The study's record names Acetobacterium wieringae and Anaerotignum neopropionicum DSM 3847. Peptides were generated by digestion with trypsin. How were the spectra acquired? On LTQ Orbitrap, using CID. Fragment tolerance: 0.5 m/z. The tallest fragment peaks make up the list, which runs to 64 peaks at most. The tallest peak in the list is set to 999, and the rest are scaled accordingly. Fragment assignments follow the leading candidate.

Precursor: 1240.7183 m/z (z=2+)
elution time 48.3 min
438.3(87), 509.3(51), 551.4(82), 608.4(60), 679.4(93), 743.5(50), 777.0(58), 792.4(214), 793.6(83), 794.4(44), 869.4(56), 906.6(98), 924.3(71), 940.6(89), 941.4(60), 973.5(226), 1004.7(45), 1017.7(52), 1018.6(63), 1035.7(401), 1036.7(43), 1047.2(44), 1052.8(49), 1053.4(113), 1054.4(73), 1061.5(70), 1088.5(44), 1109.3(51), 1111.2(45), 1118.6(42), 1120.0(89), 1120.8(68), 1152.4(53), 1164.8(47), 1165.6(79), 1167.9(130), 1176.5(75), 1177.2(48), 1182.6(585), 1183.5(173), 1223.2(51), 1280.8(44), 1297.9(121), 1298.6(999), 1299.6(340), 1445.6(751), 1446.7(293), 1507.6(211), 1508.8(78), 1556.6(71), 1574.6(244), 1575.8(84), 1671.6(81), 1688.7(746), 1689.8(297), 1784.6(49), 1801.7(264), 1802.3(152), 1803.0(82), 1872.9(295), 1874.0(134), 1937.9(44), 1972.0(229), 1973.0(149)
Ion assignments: 743.5: y7, 973.5: y9, 1088.5: y10, 1298.6: y12, 1445.6: y13, 1574.6: y14, 1688.7: y15, 1801.7: y16, 1872.9: y17, 1972.0: y18, 1120.0: y21++, 1176.5: y22++, 509.3: b5, 608.4: b6, 679.4: b7, 792.4: b8, 906.6: b9, 1035.7: b10, 1182.6: b11, 1507.6: b14, 869.4: b16++, 1937.9: b18, 1061.5: b20++, 1280.8: y12-H2O, 1111.2: y21-H2O++, 1017.7: b10-H2O, 1018.6: b10-NH3, 1165.6: b11-NH3, 1167.9: b22++ or y22-H2O++, 793.6: b8 iso1, 1036.7: b10 iso1, 1183.5: b11 iso1, 1299.6: y12 iso1, 1446.7: y13 iso1, 1575.8: y14 iso1, 1689.8: y15 iso1, 1874.0: y17 iso1, 1973.0: y18 iso1
Suggested sequence: KLPAVVAINEFPLDTEAELALVK
Confidence: fairly high
Elemental formula: C115H190N26O34; Calculated monoisotopic mass: 2479.3938 Da; Precursor error: +11.4 ppm; Residues the ladder does not order: P3-V5, P12-L13, T15-E16, A17-E18, L19-A20, L21-K23